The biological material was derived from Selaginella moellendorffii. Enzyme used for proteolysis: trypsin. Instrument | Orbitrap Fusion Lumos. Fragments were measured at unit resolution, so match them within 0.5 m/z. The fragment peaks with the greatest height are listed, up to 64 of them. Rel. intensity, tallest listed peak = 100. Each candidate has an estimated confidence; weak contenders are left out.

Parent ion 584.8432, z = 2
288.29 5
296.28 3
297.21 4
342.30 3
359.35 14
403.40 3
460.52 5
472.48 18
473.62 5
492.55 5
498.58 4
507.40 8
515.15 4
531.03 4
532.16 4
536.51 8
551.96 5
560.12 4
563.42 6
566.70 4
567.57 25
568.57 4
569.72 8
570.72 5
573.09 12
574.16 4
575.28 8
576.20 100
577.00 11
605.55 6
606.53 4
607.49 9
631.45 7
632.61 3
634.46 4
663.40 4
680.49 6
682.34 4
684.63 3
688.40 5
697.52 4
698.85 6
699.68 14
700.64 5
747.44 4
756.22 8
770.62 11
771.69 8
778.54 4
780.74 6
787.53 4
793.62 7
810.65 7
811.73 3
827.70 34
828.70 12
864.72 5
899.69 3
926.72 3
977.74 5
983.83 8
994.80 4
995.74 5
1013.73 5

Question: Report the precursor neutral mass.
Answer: Neutral mass = 2 × (m/z − 1.00728) = 1167.672 Da.

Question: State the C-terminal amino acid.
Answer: R (arginine).

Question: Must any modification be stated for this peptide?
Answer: No modification to report.

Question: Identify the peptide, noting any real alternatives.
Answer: ANGVQNILALR, probability 99%

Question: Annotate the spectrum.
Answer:
  288.29 y2
  342.30 b4
  359.35 y3
  472.48 y4
  473.62 y4 iso1
  567.57 y5-H2O or b6-NH3
  576.20 precursor-H2O(2+)
  680.49 b7-NH3
  697.52 b7
  699.68 y6
  700.64 y6 iso1
  793.62 b8-NH3
  827.70 y7
  828.70 y7 iso1
  864.72 b9-NH3
  926.72 y8
  977.74 b10-NH3
  983.83 y9
  994.80 b10